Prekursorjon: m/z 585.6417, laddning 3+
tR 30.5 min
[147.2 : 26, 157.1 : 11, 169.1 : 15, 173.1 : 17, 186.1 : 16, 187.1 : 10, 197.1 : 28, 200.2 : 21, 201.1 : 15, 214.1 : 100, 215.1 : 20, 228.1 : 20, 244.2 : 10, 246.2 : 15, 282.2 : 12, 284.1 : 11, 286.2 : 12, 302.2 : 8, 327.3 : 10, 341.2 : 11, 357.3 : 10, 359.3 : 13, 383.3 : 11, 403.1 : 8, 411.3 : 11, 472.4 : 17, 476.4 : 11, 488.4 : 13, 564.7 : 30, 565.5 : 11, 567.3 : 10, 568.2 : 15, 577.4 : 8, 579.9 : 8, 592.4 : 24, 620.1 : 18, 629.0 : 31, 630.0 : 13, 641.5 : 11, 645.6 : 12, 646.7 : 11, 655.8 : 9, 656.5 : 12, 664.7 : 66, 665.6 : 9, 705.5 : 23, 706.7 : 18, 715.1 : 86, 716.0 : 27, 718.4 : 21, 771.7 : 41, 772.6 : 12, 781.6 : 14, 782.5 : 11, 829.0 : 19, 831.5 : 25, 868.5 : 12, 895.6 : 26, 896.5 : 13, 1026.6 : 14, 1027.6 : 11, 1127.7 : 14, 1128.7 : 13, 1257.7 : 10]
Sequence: VNITAETMNGHVEIVK, 99%
Modified residues: none | Elemental formula: C75H127N21O25S | Error: +0.0 ppm | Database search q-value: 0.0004 | Neutral mass: 1753.903 Da
Peaks accounted for: y1 = 147.2, a2 = 186.1, b2-NH3 = 197.1, b2 = 214.1, y2-H2O = 228.1, y2 = 246.2, b3 = 327.3, y3-H2O = 341.2, y3 = 359.3, b4-NH3 = 411.3, y4 = 488.4, y10++ = 564.7, p-H2O+++ = 579.9, y11++ = 629.0, y12++ = 664.7, y13++ = 715.1, y14++ = 771.7, y7 = 781.6, y8 = 895.6, y8 M+1 = 896.5, y9 = 1026.6, y9 M+1 = 1027.6, y10 = 1127.7

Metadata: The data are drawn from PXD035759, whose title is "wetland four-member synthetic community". Recorded for this sample: organism: Ruminiclostridium cellulolyticum + Desulfovibrio vulgaris + Methanospirillum hungatei + Methanosaeta concilii; strain: H10 + Hildenborough + JF-1 + GP6; material: cells (quad-culture cell pellet); medium: modified VM medium with 10 g/L cellulose. The digest was prepared with trypsin. MS instrument: LTQ Orbitrap Elite | fragmentation: HCD. MS2 resolution: low (0.5 m/z tolerance).